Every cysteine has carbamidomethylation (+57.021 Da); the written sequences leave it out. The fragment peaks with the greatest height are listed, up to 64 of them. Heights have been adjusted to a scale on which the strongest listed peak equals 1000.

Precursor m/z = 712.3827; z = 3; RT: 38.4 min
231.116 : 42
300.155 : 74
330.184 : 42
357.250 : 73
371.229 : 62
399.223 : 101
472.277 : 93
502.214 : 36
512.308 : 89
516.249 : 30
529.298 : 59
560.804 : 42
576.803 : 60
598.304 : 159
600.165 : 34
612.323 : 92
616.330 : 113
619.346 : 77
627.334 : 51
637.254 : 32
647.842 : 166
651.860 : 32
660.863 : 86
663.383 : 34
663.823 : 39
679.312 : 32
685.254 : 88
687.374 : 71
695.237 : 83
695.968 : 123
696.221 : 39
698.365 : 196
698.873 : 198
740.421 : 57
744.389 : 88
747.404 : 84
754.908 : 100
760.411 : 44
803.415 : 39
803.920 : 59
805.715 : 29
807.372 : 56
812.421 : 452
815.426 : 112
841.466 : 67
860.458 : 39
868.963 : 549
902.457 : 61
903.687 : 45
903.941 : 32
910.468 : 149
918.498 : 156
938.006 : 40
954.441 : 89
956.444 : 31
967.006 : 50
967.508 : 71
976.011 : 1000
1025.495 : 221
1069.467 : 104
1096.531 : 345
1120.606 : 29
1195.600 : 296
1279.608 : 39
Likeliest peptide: AIDVLDITAAHLSAQSPAVDK (almost certain, 99%)
Precursor error: -0.3 ppm | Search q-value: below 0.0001 | Protein match: ATP-dependent Clp protease ATP-binding subunit ClpL (clpL, Q99R88) | Residues: 312-332 | Species: Staphylococcus aureus | Measured neutral mass: 2134.126 Da | Order taken from the database: A1-I2, P17-K21
Fragment assignments: 300.155 [b3], 371.229 [a4], 399.223 [b4], 512.308 [b5], 529.298 [y5], 560.804 [b11^2+], 576.803 [y11^2+], 612.323 [y12^2+], 616.330 [y6], 627.334 [b6], 647.842 [y13^2+], 651.860 [b13-H2O^2+], 660.863 [b13^2+], 687.374 [b14-H2O^2+], 698.365 [y14^2+], 698.873 [y14^2+ M+1], 740.421 [b7], 744.389 [y7], 754.908 [y15^2+], 760.411 [b15^2+], 803.415 [y16-H2O^2+], 803.920 [b16^2+], 812.421 [y16^2+], 815.426 [y8], 841.466 [b8], 868.963 [y17^2+], 902.457 [y9], 918.498 [y18^2+], 967.006 [y19-H2O^2+], 967.508 [y19-H2O^2+ M+1], 976.011 [y19^2+], 1120.606 [b11]

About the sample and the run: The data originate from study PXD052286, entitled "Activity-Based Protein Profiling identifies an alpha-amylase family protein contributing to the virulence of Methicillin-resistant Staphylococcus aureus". The analysed material came from Staphylococcus aureus. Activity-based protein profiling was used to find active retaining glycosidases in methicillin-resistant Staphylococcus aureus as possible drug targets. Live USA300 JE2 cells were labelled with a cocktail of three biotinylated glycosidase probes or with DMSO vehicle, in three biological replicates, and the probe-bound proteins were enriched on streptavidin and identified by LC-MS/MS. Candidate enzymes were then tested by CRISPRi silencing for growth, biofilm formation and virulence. Recorded for this sample: strain: USA300 JE2; material: cells; medium: tryptic soy agar with 100 mM MgCl2; time: 24 h growth; extract: streptavidin enrichment of probe-labelled proteins. The protease here was trypsin. Acquired on LTQ Orbitrap with CID.